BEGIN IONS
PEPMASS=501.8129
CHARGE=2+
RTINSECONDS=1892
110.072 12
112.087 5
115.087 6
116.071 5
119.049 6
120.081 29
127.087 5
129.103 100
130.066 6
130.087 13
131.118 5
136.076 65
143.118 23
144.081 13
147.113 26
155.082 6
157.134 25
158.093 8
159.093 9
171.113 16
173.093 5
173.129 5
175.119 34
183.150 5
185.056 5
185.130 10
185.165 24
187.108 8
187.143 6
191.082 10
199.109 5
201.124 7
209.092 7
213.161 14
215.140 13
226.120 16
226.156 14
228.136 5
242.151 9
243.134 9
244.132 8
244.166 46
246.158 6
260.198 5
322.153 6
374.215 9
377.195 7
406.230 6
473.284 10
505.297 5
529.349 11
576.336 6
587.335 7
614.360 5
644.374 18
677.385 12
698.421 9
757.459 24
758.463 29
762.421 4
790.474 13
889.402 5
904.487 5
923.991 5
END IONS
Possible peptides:
1. VLLTAVASTK - strong
Mods: none
Molecular formula: C45H83N11O14
Theoretical neutral mass: 1001.6121 Da
Intensity explained: 26%
Cleavages seen: 6 of 9
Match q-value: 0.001
Annotated peaks: 147.113 -> y1; 406.230 -> y4; 505.297 -> y5; 576.336 -> y6; 677.385 -> y7; 790.474 -> y8; 213.161 -> b2; 129.103 -> y1-H2O; 130.087 -> y1-NH3; 185.165 -> a2

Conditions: The proteins underwent trypsin digestion. Fragmentation by HCD.